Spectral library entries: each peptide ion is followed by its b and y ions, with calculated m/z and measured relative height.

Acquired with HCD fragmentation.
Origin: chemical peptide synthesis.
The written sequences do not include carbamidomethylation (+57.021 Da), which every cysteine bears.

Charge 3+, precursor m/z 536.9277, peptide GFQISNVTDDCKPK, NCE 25
147.11 : 3 [y1]; 205.10 : 32 [b2]; 244.17 : 9 [y2]; 266.65 : 2 [y4²⁺]; 333.16 : 24 [b3]; 372.26 : 1 [y3]; 381.68 : 2 [y6²⁺]; 432.20 : 8 [y7²⁺]; 446.24 : 3 [b4]; 481.73 : 4 [y8²⁺];
532.29 : 8 [y4]; 538.76 : 10 [y9²⁺]; 582.27 : 71 [y10²⁺]; 638.81 : 100 [y11²⁺]; 647.32 : 7 [y5]; 702.84 : 96 [y12²⁺]; 762.35 : 11 [y6]; 863.39 : 24 [y7]; 962.46 : 4 [y8]; 1076.50 : 3 [y9];
1163.54 : 8 [y10]

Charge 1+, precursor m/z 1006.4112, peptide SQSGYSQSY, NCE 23
182.08 : 1 [y1]; 216.10 : 24 [b2]; 269.11 : 3 [y2]; 303.13 : 12 [b3]; 360.15 : 6 [b4]; 397.17 : 20 [y3]; 484.20 : 41 [y4]; 523.21 : 98 [b5]; 610.25 : 58 [b6]; 647.27 : 19 [y5];
704.29 : 25 [y6]; 738.31 : 88 [b7]; 791.32 : 100 [y7]; 825.34 : 88 [b8]; 919.38 : 3 [y8]

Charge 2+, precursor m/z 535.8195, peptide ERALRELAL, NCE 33
132.10 : 30 [y1]; 203.14 : 21 [y2]; 286.15 : 12 [b2]; 313.69 : 11 [b5²⁺]; 378.21 : 18 [b6²⁺]; 434.75 : 12 [b7²⁺]; 470.27 : 36 [b4]; 471.30 : 100 [y8²⁺]; 601.37 : 9 [y5]; 714.45 : 7 [y6];
785.49 : 41 [y7]

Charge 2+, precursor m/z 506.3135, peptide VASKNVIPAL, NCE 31
132.10 : 12 [y1]; 171.11 : 10 [b2]; 203.14 : 8 [y2]; 300.19 : 100 [y3]; 356.72 : 3 [b7²⁺]; 386.24 : 2 [b4]; 405.25 : 2 [b8²⁺]; 500.28 : 11 [b5]; 599.35 : 29 [b6]; 712.44 : 49 [b7];
880.53 : 4 [b9]; 912.55 : 2 [y9]

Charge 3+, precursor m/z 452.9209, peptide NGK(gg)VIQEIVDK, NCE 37
147.11 : 100 [y1]; 172.07 : 9 [b2]; 207.61 : 3 [b3²⁺]; 262.14 : 88 [y2]; 361.21 : 62 [y3]; 414.21 : 44 [b3]; 474.29 : 35 [y4]; 513.28 : 29 [b4]; 603.33 : 28 [y5]; 626.36 : 8 [b5];
731.39 : 14 [y6]; 844.48 : 7 [y7]; 943.55 : 5 [y8]

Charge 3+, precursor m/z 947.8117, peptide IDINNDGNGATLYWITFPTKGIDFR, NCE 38
175.12 : 12 [y1]; 229.12 : 24 [b2]; 322.19 : 100 [y2]; 342.20 : 2 [b3]; 437.21 : 5 [y3]; 456.25 : 2 [b4]; 467.26 : 3 [y8²⁺]; 540.80 : 2 [y9²⁺]; 550.30 : 2 [y4]; 570.29 : 1 [b5];
591.32 : 2 [y10²⁺]; 607.32 : 12 [y5]; 735.41 : 5 [y6]; 836.46 : 4 [y7]; 933.52 : 44 [y8]; 1080.58 : 15 [y9]; 1181.63 : 32 [y10]; 1294.72 : 16 [y11]; 1480.79 : 15 [y12]; 1643.86 : 8 [y13];
1756.94 : 2 [y14]; 1857.99 : 1 [y15]

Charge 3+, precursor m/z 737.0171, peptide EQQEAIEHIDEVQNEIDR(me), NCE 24
189.13 : 9 [y1]; 258.11 : 35 [b2]; 304.16 : 9 [y2]; 330.67 : 4 [y5²⁺]; 394.70 : 20 [y6²⁺]; 417.25 : 20 [y3]; 444.23 : 12 [y7²⁺]; 546.29 : 19 [y4]; 660.33 : 67 [y5]; 661.80 : 13 [b11²⁺];
691.34 : 14 [y11²⁺]; 711.33 : 14 [b12²⁺]; 755.86 : 42 [y12²⁺]; 775.36 : 4 [b13²⁺]; 788.39 : 63 [y6]; 812.40 : 59 [y13²⁺]; 847.92 : 83 [y14²⁺]; 887.46 : 14 [y7]; 912.44 : 69 [y15²⁺]; 976.47 : 100 [y16²⁺];
1131.53 : 11 [y9]; 1244.61 : 5 [y10]

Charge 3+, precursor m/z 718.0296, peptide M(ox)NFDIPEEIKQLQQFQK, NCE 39
147.11 : 51 [y1]; 262.09 : 100 [b2]; 275.17 : 30 [y2]; 409.15 : 45 [b3]; 422.24 : 49 [y3]; 524.18 : 46 [b4]; 524.30 : 5 [y8²⁺]; 550.30 : 30 [y4]; 580.84 : 5 [y9²⁺]; 637.27 : 7 [b5];
678.36 : 31 [y5]; 709.89 : 8 [y11²⁺]; 758.41 : 54 [y12²⁺]; 791.44 : 49 [y6]; 919.50 : 38 [y7]; 1047.59 : 45 [y8]; 1160.68 : 19 [y9]; 1289.72 : 13 [y10]; 1515.82 : 19 [y12]

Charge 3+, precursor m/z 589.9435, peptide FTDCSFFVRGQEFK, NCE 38
147.11 : 100 [y1]; 249.12 : 38 [b2]; 294.18 : 92 [y2]; 364.15 : 7 [b3]; 423.22 : 9 [y3]; 432.24 : 5 [y7²⁺]; 505.77 : 15 [y8²⁺]; 579.31 : 15 [y9²⁺]; 608.30 : 19 [y5]; 622.82 : 28 [y10²⁺];
702.84 : 43 [y11²⁺]; 760.35 : 25 [y12²⁺]; 764.40 : 27 [y6]; 810.88 : 15 [y13²⁺]; 863.47 : 34 [y7]; 1010.54 : 54 [y8]; 1157.61 : 37 [y9]; 1244.64 : 46 [y10]; 1345.60 : 6 [b11]; 1404.67 : 6 [y11]

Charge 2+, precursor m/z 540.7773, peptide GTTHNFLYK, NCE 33
147.11 : 100 [y1]; 159.08 : 12 [b2]; 310.18 : 97 [y2]; 329.65 : 1 [b6²⁺]; 386.19 : 1 [b7²⁺]; 397.18 : 15 [b4]; 411.22 : 61 [y6²⁺]; 423.26 : 14 [y3]; 461.74 : 40 [y7²⁺]; 511.23 : 31 [b5];
512.27 : 31 [y8²⁺]; 570.33 : 18 [y4]; 658.29 : 61 [b6]; 684.37 : 45 [y5]; 771.38 : 41 [b7]; 821.43 : 32 [y6]; 922.48 : 20 [y7]; 934.44 : 7 [b8]